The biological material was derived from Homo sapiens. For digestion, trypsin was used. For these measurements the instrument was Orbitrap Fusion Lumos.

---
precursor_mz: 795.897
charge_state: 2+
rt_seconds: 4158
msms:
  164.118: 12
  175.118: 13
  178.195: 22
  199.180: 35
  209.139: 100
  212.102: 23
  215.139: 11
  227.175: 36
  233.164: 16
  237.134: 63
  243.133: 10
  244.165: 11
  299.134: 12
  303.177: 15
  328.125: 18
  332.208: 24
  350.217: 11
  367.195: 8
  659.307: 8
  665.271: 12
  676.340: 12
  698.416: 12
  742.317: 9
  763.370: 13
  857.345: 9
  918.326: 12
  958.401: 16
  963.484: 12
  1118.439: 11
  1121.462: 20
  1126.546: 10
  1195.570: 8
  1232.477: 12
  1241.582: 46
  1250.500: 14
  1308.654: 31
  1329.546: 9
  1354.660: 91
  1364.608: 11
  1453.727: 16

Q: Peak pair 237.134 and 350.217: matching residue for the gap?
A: The gap amounts to 113.083; the matching residue is leucine or isoleucine (L/I) at residue mass 113.084.

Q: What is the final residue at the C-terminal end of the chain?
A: R, that is, arginine.

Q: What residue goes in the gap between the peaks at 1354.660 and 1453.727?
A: The residue matching the gap of 99.067 is valine (V), residue mass 99.068.

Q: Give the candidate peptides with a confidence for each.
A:
1) HVIS(+27.99)YSLSPFEQR [fairly high]

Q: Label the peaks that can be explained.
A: y(1) 175.118; y(2) 303.177; y(5) 676.340; y(6) 763.370; y(8) 963.484; y(9) 1126.546; y(10) 1241.582; y(11) 1354.660; y(12) 1453.727; b(2) 237.134; b(3) 350.217; y(5)-NH3 659.307; b(3)-H2O 332.208; a(2) 209.139

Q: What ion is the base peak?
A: You are looking at a(2) at m/z 209.139, which corresponds to the first 2 residues (HV), charge 1+, minus CO.

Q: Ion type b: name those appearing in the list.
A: b2 and b3.